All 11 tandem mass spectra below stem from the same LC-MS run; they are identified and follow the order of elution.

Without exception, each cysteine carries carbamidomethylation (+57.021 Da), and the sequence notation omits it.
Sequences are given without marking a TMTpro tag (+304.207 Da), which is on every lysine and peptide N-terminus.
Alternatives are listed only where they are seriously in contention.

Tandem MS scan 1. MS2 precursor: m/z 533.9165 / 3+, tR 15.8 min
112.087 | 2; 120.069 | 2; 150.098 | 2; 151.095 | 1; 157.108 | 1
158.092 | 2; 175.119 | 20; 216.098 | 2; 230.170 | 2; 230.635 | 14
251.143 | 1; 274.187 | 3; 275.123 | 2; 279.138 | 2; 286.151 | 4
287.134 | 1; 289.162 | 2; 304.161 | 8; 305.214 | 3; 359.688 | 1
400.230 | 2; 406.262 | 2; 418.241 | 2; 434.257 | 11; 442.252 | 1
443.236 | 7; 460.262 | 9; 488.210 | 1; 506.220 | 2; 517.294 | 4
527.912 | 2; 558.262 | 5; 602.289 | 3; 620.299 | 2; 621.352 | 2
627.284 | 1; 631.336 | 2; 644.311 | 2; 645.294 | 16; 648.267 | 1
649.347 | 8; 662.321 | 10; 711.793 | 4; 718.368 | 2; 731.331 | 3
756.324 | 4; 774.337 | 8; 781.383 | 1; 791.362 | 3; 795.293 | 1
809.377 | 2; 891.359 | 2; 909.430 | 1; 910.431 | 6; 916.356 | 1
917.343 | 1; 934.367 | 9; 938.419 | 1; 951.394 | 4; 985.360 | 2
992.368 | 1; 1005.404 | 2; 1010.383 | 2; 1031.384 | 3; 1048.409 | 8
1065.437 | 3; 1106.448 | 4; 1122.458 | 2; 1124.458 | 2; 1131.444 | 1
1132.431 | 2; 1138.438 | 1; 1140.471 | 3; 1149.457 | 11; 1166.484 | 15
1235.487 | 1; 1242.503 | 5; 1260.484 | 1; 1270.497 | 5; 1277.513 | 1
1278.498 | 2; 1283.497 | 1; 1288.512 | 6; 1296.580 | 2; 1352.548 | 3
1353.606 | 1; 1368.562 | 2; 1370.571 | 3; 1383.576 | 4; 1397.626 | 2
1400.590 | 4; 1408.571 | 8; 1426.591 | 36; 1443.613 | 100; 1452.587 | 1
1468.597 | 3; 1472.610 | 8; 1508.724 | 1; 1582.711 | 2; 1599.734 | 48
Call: ETNCESDRER
Estimated confidence: 99%
PTMs: only the fixed ones
Formula: C55[13C]7H103N19[15N]2O26S
Intensity explained: 48%
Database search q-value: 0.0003
Ion assignments:
112.087 → immonium R-NH3
157.108 → y1-H2O
158.092 → y1-NH3
175.119 → y1
230.635 → y3^2
286.151 → y2-H2O
287.134 → y2-NH3
304.161 → y2
305.214 → whole tag
406.262 → a1
434.257 → b1
442.252 → y3-H2O
443.236 → y3-NH3
460.262 → y3
488.210 → internal ESDR
517.294 → b2-H2O
527.912 → p-H2O^3
558.262 → y4-NH3
621.352 → a3
631.336 → b3-H2O
644.311 → y5-H2O
645.294 → y5-NH3
649.347 → b3
662.321 → y5
774.337 → y6-NH3
781.383 → a4
791.362 → y6
809.377 → b4
934.367 → y7-NH3
938.419 → b5
951.394 → y7
1048.409 → y8-NH3
1065.437 → y8
1122.458 → b7-H2O
1140.471 → b7
1149.457 → y9-NH3
1166.484 → y9
1296.580 → b8
1599.734 → p

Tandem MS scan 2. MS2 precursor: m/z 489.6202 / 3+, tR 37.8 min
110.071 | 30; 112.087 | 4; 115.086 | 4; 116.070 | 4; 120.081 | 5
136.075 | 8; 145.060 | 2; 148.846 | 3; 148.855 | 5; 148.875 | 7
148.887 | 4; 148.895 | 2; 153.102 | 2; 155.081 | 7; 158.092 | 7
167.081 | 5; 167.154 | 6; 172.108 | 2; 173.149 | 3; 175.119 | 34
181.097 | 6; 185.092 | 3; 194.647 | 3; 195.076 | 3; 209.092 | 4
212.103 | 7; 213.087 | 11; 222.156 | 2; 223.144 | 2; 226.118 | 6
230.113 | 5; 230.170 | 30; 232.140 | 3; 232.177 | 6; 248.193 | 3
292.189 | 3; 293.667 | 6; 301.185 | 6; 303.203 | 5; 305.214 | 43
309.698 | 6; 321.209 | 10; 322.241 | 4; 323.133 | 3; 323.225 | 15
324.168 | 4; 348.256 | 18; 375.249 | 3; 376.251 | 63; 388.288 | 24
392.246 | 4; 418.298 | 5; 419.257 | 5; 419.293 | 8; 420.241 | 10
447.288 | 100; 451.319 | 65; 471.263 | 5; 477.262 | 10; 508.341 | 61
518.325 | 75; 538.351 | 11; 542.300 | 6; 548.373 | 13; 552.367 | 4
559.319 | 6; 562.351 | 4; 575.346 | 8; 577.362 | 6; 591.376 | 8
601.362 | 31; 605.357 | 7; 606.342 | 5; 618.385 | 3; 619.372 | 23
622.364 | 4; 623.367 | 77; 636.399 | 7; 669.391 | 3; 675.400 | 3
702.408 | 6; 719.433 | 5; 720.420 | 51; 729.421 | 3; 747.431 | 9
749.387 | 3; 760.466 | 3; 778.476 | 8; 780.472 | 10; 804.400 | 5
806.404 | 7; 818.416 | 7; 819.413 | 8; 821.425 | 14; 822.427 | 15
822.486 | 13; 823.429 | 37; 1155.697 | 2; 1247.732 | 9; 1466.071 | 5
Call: AAATQPDGK
Estimated confidence: 99%
PTMs: only the fixed ones
Formula: C51[13C]14H109N13[15N]4O20
Intensity explained: 55%
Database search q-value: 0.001
Ion assignments:
185.092 → internal PD-CO
212.103 → internal TQ-H2O
213.087 → internal PD
226.118 → internal QP
230.113 → internal TQ
305.214 → whole tag
348.256 → a1
376.251 → b1
419.293 → a2
447.288 → b2
451.319 → y1
508.341 → y2
518.325 → b3
591.376 → a4
601.362 → b4-H2O
605.357 → y3-H2O
606.342 → y3-NH3
619.372 → b4
623.367 → y3
702.408 → y4-H2O
719.433 → a5
720.420 → y4
729.421 → b5-H2O
747.431 → b5

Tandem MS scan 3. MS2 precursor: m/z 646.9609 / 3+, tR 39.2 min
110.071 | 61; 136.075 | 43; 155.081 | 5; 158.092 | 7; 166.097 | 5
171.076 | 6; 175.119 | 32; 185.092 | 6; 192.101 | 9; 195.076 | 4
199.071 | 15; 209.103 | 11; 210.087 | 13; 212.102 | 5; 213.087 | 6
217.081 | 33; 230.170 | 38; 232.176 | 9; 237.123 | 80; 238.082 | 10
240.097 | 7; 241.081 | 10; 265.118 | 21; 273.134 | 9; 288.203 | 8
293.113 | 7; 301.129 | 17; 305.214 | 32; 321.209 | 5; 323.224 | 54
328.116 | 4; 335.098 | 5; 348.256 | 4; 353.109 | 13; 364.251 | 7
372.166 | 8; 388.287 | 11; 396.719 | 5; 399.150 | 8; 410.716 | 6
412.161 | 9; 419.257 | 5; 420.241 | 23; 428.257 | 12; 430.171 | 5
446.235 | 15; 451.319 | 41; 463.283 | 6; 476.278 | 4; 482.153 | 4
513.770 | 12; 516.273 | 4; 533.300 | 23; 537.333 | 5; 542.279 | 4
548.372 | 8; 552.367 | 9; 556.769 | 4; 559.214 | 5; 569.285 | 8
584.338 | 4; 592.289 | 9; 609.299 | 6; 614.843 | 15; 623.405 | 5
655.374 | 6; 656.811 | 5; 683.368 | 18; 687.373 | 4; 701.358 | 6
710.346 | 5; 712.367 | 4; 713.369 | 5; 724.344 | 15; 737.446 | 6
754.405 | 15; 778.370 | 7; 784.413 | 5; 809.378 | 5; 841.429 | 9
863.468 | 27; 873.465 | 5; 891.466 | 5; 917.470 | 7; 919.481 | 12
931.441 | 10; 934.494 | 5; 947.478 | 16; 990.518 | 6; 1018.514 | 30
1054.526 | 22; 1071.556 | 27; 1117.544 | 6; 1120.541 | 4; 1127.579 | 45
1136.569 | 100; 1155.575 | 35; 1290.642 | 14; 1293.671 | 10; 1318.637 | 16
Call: TYASGYAHYEEQES
Estimated confidence: 90%
PTMs: only the fixed ones
Formula: C79[13C]7H120N18[15N]2O31
Intensity explained: 27%
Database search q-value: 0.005
Ion assignments:
110.071 → immonium H
136.075 → immonium Y
217.081 → y2-H2O
305.214 → whole tag
569.285 → b8-H2O^2
724.344 → b10^2
784.413 → b5
919.481 → a6
947.478 → b6
990.518 → a7
1018.514 → b7
1127.579 → a8
1155.575 → b8
1290.642 → a9
1318.637 → b9

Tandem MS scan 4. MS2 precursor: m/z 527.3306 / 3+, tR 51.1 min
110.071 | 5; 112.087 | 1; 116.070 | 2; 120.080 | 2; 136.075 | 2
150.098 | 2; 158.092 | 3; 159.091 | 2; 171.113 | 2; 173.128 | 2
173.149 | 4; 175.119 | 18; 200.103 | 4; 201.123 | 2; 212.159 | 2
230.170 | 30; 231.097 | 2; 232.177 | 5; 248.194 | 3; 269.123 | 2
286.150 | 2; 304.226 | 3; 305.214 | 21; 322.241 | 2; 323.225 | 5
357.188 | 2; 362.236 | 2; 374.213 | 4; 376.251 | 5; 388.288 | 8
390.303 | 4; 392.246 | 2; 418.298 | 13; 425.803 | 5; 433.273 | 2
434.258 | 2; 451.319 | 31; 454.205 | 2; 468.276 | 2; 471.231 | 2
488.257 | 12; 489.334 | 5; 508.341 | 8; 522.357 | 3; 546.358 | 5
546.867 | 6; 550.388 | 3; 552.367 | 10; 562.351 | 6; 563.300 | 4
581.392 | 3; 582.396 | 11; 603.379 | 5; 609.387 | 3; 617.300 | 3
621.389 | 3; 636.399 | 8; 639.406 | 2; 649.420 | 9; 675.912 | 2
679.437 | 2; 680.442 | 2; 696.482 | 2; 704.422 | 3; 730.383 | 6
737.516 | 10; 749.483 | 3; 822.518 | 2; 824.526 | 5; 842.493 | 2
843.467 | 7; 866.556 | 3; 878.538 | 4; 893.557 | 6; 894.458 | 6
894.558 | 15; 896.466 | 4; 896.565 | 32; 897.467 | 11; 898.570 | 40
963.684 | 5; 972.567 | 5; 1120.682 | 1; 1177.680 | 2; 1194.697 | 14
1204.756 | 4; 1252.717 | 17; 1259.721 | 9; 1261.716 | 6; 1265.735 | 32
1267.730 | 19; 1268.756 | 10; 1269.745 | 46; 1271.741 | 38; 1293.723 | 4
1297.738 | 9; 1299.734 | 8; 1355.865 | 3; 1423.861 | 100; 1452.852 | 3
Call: KILENAQR
Estimated confidence: 90%
PTMs: only the fixed ones
Formula: C57[13C]14H124N16[15N]4O19
Intensity explained: 13%
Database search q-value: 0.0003
Ion assignments:
112.087 → immonium R-NH3
158.092 → y1-NH3
175.119 → y1
286.150 → y2-NH3
305.214 → whole tag
357.188 → y3-NH3
374.213 → y3
425.803 → b2^2
471.231 → y4-NH3
488.257 → y4
546.867 → b4^2
617.300 → y5
639.406 → b6^2
730.383 → y6
737.516 → b1
843.467 → y7
963.684 → b3

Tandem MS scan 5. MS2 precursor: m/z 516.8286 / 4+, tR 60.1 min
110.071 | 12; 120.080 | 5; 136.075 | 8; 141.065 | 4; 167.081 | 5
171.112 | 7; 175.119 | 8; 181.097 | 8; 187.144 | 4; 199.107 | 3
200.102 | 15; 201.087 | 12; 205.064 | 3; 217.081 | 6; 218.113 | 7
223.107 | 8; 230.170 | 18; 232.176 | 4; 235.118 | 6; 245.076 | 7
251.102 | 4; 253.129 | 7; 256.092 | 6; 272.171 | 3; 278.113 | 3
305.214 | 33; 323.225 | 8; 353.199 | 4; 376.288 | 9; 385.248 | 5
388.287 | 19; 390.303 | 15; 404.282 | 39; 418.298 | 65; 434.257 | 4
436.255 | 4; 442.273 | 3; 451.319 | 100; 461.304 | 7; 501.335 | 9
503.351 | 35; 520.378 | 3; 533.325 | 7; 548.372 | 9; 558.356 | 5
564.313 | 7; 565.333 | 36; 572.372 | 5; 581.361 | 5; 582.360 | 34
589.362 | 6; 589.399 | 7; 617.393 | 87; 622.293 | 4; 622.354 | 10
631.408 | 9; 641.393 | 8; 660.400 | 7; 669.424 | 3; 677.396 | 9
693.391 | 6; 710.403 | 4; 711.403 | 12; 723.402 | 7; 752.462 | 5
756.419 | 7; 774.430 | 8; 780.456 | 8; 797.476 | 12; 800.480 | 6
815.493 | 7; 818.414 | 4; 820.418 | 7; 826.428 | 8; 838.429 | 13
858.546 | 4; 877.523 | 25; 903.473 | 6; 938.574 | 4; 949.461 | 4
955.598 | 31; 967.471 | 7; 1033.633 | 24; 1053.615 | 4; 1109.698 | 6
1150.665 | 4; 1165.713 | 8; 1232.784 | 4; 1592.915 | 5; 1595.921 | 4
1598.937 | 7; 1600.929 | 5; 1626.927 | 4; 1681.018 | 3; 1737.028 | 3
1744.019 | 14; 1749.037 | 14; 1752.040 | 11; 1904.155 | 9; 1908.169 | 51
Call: MQIKPPGKPR
Estimated confidence: 90%
PTMs: only the fixed ones
Formula: C75[13C]21H165N19[15N]6O21S
Intensity explained: 9%
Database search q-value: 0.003
Ion assignments:
175.119 → y1
272.171 → y2
305.214 → whole tag
436.255 → b1
564.313 → b2
677.396 → b3
858.546 → y5
938.574 → y6-NH3
955.598 → y6
1109.698 → b4

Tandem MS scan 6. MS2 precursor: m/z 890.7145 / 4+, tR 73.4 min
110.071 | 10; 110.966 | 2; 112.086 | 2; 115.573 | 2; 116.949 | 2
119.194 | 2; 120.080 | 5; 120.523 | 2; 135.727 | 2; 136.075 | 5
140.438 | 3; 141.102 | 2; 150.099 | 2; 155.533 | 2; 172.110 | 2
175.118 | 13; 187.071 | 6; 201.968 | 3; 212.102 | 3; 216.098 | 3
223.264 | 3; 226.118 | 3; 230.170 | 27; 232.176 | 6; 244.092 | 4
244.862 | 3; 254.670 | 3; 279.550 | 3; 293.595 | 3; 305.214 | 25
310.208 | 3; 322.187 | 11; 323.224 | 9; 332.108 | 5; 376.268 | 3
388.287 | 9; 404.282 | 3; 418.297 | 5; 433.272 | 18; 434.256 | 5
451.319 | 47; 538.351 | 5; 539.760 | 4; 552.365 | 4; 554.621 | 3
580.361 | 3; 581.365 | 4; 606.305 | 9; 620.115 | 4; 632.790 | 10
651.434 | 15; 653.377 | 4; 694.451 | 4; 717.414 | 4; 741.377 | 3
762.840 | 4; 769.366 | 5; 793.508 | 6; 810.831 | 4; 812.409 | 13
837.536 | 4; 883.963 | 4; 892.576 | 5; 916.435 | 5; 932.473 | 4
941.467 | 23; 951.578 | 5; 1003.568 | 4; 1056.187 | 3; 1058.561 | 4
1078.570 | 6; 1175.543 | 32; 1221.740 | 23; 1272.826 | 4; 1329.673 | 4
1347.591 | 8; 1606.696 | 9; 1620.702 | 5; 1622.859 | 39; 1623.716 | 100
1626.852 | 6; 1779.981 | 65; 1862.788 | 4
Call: IKDQQPDSDMDPNSSGEGVNSVSIK
Estimated confidence: 90%
PTMs: only the fixed ones
Formula: C131[13C]21H250N34[15N]6O54S
Intensity explained: 18%
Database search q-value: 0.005
Ion assignments:
305.214 → whole tag
418.297 → b1
451.319 → y1
651.434 → y3
717.414 → b7^2
837.536 → y5
883.963 → b10^2
932.473 → b11-H2O^2
951.578 → y6
1221.740 → b5

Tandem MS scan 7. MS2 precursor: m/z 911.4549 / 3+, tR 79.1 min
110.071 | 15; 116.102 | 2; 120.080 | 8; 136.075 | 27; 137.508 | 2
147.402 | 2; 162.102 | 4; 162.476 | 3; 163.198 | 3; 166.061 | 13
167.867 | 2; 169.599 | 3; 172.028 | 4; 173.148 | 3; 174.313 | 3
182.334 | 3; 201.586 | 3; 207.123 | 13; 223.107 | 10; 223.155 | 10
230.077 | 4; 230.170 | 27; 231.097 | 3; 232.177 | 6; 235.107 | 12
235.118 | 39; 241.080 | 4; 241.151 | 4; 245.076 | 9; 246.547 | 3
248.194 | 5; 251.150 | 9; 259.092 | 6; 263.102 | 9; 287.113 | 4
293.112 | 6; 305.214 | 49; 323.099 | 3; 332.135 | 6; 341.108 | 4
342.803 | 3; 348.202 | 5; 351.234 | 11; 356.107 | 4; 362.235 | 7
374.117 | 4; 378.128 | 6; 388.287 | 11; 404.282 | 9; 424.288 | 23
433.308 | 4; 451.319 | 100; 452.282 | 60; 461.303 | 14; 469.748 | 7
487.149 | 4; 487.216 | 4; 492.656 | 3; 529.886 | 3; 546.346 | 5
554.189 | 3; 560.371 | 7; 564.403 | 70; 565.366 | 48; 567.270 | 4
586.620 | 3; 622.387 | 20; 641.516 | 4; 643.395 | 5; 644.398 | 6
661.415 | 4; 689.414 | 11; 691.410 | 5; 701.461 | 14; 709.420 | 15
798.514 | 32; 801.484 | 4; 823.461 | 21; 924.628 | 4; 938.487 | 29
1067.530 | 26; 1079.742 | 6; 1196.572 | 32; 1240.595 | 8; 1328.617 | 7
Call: FLGSNDEEMSYENNPHIK
Estimated confidence: 99%
PTMs: only the fixed ones
Formula: C107[13C]14H184N26[15N]4O39S
Intensity explained: 71%
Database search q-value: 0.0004
Ion assignments:
110.071 → immonium H
120.080 → immonium F
136.075 → immonium Y
207.123 → internal PH-CO
223.155 → internal HI-CO
230.077 → internal ND
231.097 → internal EE-CO
235.118 → internal PH
241.080 → internal EE-H2O
245.076 → internal DE
251.150 → internal HI
259.092 → internal EE
293.112 → internal YE
305.214 → whole tag
348.202 → internal PHI
351.234 → y3^2
356.107 → internal DEE-H2O
374.117 → internal DEE
424.288 → a1
433.308 → y1-H2O
451.319 → y1
452.282 → b1
564.403 → y2
565.366 → b2
622.387 → b3
691.410 → b4-H2O
701.461 → y3
709.420 → b4
798.514 → y4
823.461 → b5
938.487 → b6
1067.530 → b7
1196.572 → b8

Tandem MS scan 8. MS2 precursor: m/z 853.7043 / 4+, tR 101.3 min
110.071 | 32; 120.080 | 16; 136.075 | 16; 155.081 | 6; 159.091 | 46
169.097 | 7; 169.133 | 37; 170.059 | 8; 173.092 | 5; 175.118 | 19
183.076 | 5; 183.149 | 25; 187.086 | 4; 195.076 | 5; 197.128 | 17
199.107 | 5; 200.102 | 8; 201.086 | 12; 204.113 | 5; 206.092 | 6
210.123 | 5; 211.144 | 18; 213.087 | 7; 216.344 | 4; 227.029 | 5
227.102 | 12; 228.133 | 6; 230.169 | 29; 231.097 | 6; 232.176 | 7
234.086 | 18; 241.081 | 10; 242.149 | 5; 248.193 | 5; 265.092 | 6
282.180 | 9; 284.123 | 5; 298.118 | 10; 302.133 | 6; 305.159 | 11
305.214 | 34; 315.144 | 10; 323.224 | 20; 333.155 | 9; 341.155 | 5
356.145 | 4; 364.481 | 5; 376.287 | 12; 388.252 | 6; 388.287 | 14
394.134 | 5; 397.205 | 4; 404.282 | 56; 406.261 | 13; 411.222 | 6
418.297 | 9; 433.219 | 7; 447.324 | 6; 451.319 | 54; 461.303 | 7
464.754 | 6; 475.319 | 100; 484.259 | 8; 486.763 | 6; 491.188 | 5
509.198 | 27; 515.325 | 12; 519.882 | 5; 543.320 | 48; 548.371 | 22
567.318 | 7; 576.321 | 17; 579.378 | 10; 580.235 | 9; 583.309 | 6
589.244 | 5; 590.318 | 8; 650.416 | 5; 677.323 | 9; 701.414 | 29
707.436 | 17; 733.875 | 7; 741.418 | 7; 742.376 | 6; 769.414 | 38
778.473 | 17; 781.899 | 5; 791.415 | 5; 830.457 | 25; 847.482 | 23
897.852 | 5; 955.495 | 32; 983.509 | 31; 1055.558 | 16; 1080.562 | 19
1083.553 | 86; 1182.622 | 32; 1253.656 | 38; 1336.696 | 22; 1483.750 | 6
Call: THPEWQVATEPIAEWQNIQAAGAQK
Estimated confidence: 99%
PTMs: only the fixed ones
Formula: C141[13C]14H237N37[15N]4O45
Intensity explained: 40%
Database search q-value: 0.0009
Ion assignments:
110.071 → immonium H
159.091 → immonium W
200.102 → internal AAG
282.180 → internal PIA
284.123 → internal ATE-H2O
302.133 → internal ATE
305.214 → whole tag
406.261 → b1
411.222 → internal EPIA
451.319 → y1
515.325 → a2
543.320 → b2
579.378 → y2
650.416 → y3
707.436 → y4
741.418 → a4
742.376 → b10^2
769.414 → b4
778.473 → y5
781.899 → b11-H2O^2
955.495 → b5
1055.558 → a6
1083.553 → b6
1182.622 → b7
1253.656 → b8
1336.696 → b9-H2O
1483.750 → b10

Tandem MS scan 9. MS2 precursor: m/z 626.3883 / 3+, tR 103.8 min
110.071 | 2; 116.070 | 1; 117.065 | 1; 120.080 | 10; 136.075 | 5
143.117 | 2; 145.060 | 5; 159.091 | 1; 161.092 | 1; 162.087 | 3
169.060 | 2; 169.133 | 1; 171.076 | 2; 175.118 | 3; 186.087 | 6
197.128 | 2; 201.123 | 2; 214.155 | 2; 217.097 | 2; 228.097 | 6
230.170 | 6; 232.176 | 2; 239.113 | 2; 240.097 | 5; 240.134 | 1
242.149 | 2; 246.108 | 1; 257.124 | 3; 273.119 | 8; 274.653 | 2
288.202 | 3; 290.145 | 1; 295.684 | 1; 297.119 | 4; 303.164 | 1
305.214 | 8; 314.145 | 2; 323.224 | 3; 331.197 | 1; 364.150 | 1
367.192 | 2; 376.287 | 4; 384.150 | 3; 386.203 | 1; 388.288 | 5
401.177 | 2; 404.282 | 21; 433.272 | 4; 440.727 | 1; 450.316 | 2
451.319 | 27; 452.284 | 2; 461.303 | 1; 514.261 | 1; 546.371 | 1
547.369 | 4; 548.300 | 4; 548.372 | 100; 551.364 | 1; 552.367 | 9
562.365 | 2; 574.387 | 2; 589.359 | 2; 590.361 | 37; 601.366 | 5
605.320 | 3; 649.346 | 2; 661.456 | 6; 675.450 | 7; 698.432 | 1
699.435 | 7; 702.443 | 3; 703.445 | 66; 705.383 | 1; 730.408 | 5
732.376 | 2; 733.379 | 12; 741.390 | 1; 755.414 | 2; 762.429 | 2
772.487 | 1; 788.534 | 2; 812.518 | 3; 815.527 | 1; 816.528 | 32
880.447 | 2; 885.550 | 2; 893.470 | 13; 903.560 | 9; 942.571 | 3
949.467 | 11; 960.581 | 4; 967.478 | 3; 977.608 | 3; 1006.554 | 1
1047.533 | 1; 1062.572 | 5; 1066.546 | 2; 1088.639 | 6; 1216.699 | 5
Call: VWIISGQQLPK
Estimated confidence: 99%
PTMs: only the fixed ones
Formula: C76[13C]14H147N17[15N]4O21
Intensity explained: 64%
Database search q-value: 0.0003
Ion assignments:
117.065 → internal SG-CO
145.060 → internal SG
159.091 → immonium W
186.087 → internal GQ
201.123 → internal IS
214.155 → internal QL-CO
242.149 → internal QL
257.124 → internal QQ
273.119 → internal SGQ
305.214 → whole tag
314.145 → internal GQQ
376.287 → a1
386.203 → internal ISGQ
401.177 → internal SGQQ
404.282 → b1
451.319 → y1
548.372 → y2
562.365 → a2
590.361 → b2
661.456 → y3
675.450 → a3
703.445 → b3
772.487 → y4-NH3
788.534 → a4
816.528 → b4
885.550 → b5-H2O
903.560 → b5
942.571 → b6-H2O
960.581 → b6
1088.639 → b7
1216.699 → b8
Probably mixed in: QDGQFSVLFTK/3 at m/z 626.69, with b2 548.300, y2 552.367, b3 605.320, y3 699.435, b4 733.379, y4 812.518, b5 880.447, b6 967.478, b7 1066.546

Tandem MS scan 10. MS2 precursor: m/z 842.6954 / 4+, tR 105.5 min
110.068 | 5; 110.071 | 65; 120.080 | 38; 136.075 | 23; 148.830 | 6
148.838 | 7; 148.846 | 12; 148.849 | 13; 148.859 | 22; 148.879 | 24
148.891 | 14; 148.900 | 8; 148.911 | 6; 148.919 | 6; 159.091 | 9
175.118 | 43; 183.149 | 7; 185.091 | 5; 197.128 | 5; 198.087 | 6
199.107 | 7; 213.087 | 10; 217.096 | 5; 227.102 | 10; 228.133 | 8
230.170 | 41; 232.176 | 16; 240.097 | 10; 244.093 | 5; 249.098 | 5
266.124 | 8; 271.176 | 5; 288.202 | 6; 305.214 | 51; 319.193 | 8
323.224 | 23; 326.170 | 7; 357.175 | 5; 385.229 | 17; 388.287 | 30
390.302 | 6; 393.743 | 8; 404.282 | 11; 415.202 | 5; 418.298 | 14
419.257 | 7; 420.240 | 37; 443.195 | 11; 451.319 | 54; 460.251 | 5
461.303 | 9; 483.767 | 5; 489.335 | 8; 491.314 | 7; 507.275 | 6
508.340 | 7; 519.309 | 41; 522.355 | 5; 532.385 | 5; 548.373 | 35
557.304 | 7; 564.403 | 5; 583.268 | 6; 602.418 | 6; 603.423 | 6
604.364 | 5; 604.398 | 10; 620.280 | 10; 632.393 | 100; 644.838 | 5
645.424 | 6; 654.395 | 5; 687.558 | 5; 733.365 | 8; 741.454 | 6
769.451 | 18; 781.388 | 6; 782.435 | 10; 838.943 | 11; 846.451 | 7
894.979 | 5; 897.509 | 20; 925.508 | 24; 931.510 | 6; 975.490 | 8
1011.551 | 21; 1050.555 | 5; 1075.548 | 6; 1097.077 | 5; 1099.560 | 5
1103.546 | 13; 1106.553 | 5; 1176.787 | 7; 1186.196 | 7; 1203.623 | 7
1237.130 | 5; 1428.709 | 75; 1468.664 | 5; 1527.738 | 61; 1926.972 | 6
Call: DVLHQNFEGYKPEVQELICVADR
Estimated confidence: 99%
PTMs: only the fixed ones
Formula: C137[13C]14H237N35[15N]4O45S
Intensity explained: 48%
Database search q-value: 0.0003
Ion assignments:
110.071 → immonium H
120.080 → immonium F
136.075 → immonium Y
175.118 → y1
199.107 → internal PE-CO
227.102 → internal PE
228.133 → internal VQ
266.124 → internal HQ
305.214 → whole tag
326.170 → internal PEV
357.175 → internal EVQ
385.229 → b4^2
420.240 → b1
460.251 → y4
491.314 → a2
519.309 → b2
583.268 → internal PEVQE
604.398 → a3
620.280 → y5
632.393 → b3
733.365 → y6
741.454 → a4
769.451 → b4
782.435 → internal EGYK
846.451 → y7
897.509 → b5
975.490 → y8
1011.551 → b6
1103.546 → y9
1428.709 → y12

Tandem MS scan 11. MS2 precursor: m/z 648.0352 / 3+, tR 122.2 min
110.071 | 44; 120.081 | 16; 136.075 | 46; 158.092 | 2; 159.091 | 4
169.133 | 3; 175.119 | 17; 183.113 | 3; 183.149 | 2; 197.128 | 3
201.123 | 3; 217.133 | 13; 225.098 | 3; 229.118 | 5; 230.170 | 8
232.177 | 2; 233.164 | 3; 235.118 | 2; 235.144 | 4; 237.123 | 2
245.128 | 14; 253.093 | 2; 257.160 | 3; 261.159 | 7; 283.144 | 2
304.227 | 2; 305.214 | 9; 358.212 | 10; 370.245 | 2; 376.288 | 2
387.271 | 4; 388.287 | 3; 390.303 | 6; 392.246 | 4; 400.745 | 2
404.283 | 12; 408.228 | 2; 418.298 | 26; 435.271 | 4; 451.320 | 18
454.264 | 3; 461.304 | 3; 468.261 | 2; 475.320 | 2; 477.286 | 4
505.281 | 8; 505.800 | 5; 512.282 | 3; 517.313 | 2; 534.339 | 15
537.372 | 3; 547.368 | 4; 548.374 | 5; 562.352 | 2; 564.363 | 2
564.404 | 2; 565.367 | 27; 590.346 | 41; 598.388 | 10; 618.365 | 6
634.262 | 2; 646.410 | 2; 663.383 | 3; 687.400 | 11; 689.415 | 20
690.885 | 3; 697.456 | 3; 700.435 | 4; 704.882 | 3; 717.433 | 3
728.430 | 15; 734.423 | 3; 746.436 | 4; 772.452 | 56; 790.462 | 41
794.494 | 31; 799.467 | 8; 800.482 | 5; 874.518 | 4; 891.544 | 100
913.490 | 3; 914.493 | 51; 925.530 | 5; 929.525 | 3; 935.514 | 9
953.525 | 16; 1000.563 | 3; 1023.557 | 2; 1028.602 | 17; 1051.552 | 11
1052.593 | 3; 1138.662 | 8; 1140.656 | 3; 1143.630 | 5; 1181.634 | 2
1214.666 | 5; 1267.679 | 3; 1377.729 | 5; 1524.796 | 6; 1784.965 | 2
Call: LFYADHPFIFLVR
Estimated confidence: 99%
PTMs: only the fixed ones
Formula: C91[13C]7H141N19[15N]2O20
Intensity explained: 59%
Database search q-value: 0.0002
Ion assignments:
110.071 → immonium H
120.081 → immonium F
136.075 → immonium Y
158.092 → y1-NH3
175.119 → y1
217.133 → internal PF-CO
225.098 → internal DH-CO
233.164 → internal FI-CO
235.118 → internal HP
245.128 → internal PF
253.093 → internal DH
257.160 → y2-NH3
261.159 → internal FI
305.214 → whole tag
358.212 → internal PFI
370.245 → y3-NH3
387.271 → y3
390.303 → a1
408.228 → internal FIF
418.298 → b1
505.281 → internal PFIF
517.313 → y4-NH3
534.339 → y4
537.372 → a2
565.367 → b2
618.365 → internal PFIFL
700.435 → a3
704.882 → b9^2
717.433 → internal PFIFLV
728.430 → b3
794.494 → y6
799.467 → b4
874.518 → y7-NH3
891.544 → y7
914.493 → b5
1023.557 → a6
1028.602 → y8
1051.552 → b6
1143.630 → y9
1214.666 → y10
1377.729 → y11
1524.796 → y12

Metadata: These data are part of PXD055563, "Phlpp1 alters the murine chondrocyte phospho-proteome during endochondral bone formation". Species of origin: Mus musculus. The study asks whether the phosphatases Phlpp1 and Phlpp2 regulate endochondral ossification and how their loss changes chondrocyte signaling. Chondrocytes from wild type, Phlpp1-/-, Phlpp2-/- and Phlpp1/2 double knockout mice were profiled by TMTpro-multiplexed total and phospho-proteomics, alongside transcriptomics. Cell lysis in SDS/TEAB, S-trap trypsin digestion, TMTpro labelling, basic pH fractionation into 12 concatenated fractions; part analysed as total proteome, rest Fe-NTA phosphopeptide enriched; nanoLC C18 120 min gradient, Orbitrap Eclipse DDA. Experimental condition: material: chondrocytes; extract: total protein (unenriched); fraction: 02. The sample was digested using trypsin.